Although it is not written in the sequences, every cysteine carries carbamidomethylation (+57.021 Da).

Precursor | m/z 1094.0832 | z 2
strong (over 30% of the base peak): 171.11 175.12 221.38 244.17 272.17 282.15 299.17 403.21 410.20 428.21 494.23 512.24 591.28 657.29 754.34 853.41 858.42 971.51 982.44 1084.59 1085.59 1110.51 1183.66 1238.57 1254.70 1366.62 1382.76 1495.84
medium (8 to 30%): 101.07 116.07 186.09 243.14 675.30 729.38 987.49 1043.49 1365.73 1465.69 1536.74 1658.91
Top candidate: QGLETYLQAVILENEELPK (prob. 0.99)
Modified residues: none | Elemental formula: C98H159N23O33 | Calculated mass: 2186.1471 Da | Precursor mass error: +2.2 ppm | Matched intensity: 58% | Bonds covered: 13 of 18 | Organism: Homo sapiens
Peak annotations: 244.17 is y2, 729.38 is y6, 858.42 is y7, 971.51 is y8, 1084.59 is y9, 1183.66 is y10, 1254.70 is y11, 1382.76 is y12, 1495.84 is y13, 1658.91 is y14, 186.09 is b2, 299.17 is b3, 428.21 is b4, 1365.73 is y12-NH3, 282.15 is b3-NH3, 410.20 is b4-H2O, 512.24 is b5-NH3, 675.30 is b6-NH3, 987.49 is b9-NH3, 101.07 is a1, 171.11 is GL internal, 243.14 is LE internal, 1085.59 is y9 iso1

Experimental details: The specimen is from Homo sapiens. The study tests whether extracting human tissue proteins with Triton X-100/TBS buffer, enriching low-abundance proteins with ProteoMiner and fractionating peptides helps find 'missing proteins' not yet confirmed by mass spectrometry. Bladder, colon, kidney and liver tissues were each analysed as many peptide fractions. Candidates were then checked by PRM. The sample: material: kidney tissue; method: LC-MS/MS, Q Exactive HF. Digestion of the proteins employed trypsin. The spectra were recorded with HCD fragmentation.